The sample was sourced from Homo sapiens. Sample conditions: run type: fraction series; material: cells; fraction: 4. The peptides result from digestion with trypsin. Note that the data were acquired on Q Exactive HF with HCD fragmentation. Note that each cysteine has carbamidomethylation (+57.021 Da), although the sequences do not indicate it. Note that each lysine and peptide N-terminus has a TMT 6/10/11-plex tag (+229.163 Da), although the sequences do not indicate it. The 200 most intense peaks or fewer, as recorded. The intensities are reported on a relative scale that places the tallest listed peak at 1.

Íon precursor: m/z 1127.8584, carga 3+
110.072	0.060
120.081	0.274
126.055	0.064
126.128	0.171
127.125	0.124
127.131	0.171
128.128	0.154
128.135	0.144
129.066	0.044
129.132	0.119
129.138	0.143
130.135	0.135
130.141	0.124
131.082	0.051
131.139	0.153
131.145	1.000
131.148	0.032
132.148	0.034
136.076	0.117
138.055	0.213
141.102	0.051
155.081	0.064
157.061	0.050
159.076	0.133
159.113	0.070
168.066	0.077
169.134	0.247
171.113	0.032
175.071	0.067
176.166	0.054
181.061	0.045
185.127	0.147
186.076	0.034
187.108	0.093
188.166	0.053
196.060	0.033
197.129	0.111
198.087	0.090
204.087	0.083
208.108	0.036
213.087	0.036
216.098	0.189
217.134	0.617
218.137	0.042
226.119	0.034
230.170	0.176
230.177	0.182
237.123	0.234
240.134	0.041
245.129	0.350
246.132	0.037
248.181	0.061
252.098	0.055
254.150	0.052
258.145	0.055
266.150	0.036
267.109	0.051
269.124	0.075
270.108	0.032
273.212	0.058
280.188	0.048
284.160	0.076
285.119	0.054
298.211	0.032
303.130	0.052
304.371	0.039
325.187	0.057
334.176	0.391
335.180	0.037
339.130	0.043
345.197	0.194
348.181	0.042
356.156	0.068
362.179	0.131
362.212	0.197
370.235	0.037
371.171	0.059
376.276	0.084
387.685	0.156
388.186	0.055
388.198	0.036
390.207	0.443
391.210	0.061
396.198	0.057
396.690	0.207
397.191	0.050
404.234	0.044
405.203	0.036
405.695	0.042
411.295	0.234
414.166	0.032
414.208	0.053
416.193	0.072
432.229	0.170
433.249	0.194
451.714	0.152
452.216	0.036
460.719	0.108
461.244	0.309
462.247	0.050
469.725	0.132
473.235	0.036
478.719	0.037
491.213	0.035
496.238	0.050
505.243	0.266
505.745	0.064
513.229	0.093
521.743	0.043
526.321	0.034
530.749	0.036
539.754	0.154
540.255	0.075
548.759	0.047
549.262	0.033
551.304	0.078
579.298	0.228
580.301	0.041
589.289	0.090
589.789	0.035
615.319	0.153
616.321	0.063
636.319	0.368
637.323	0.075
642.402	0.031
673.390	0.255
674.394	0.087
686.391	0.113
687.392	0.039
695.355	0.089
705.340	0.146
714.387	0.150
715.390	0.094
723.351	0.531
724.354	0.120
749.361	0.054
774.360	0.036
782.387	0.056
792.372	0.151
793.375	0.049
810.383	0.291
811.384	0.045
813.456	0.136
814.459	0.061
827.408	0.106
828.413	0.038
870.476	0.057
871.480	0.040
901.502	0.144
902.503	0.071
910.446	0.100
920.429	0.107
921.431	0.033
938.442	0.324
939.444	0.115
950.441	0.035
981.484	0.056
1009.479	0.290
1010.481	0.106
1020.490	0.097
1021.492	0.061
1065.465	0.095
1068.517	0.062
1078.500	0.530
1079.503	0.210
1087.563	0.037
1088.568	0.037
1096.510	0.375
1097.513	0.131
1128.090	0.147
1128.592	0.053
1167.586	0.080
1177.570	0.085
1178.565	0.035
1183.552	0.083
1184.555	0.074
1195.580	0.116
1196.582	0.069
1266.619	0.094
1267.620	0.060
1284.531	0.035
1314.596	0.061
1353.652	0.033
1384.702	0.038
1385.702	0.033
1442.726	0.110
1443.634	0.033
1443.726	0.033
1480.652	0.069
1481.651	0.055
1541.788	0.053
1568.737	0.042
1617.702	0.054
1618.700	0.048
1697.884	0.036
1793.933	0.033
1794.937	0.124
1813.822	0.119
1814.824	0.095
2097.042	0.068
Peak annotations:
m/z 237.123: y2
m/z 334.176: y3
m/z 505.243: y5
m/z 749.361: y7
m/z 1020.490: y9
m/z 1183.552: y10
m/z 1314.596: y11
m/z 1443.634: y12
m/z 1617.702: y14
m/z 1813.822: y16
m/z 345.197: b1
m/z 432.229: b2
m/z 579.298: b3
m/z 636.319: b4
m/z 723.351: b5
m/z 810.383: b6
m/z 938.442: b7
m/z 1009.479: b8
m/z 1096.510: b9
m/z 1195.580: b10
m/z 1266.619: b11
m/z 1353.652: b12
m/z 1568.737: b14
m/z 705.340: b5-18
m/z 792.372: b6-18
m/z 920.429: b7-18
m/z 1078.500: b9-18
m/z 1177.570: b10-18
m/z 404.234: a2
m/z 551.304: a3
m/z 695.355: a5
m/z 782.387: a6
m/z 910.446: a7
m/z 981.484: a8
m/z 1068.517: a9
m/z 1167.586: a10
m/z 240.134: int. ASV-18
m/z 258.145: int. ASV
m/z 266.150: int. PVS-18
m/z 269.124: int. GNP
m/z 284.160: int. PVS
m/z 285.119: int. SSQ-18
m/z 303.130: int. SSQ
m/z 325.187: int. QPV
m/z 416.193: int. PFGN
m/z 120.081: immonium F
m/z 136.076: immonium Y
m/z 230.170: whole tag
m/z 126.128: reporter
m/z 127.125: reporter
m/z 127.131: reporter
m/z 128.128: reporter
m/z 128.135: reporter
m/z 129.132: reporter
m/z 129.138: reporter
m/z 130.135: reporter
m/z 130.141: reporter
m/z 131.139: reporter
m/z 131.145: reporter
m/z 131.148: reporter
m/z 132.148: reporter 13C
m/z 335.180: y3 13C
m/z 580.301: b3 13C
m/z 637.323: b4 13C
m/z 724.354: b5 13C
m/z 793.375: b6-18 13C
m/z 811.384: b6 13C
m/z 921.431: b7-18 13C
m/z 939.444: b7 13C
m/z 1010.481: b8 13C
m/z 1021.492: y9 13C
m/z 1079.503: b9-18 13C
m/z 1097.513: b9 13C
m/z 1178.565: b10-18 13C
m/z 1184.555: y10 13C
m/z 1196.582: b10 13C
m/z 1267.620: b11 13C
m/z 1618.700: y14 13C
m/z 1814.824: y16 13C
Call: DSFGSSQASVASSQPVSSEMYRDPFGNPFA, 99%
Modifications: only the fixed ones
Precursor mass error: +2.2 ppm
Explained intensity: 51%
Bond coverage: 22 of 29
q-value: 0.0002
From protein: Disabled homolog 2 (DAB2, P98082)
Position in protein: 741-770
Stretches of unproven order: S13-Q14, P15-V16, R22-D23, P24-F25, G26-N27, F29-A30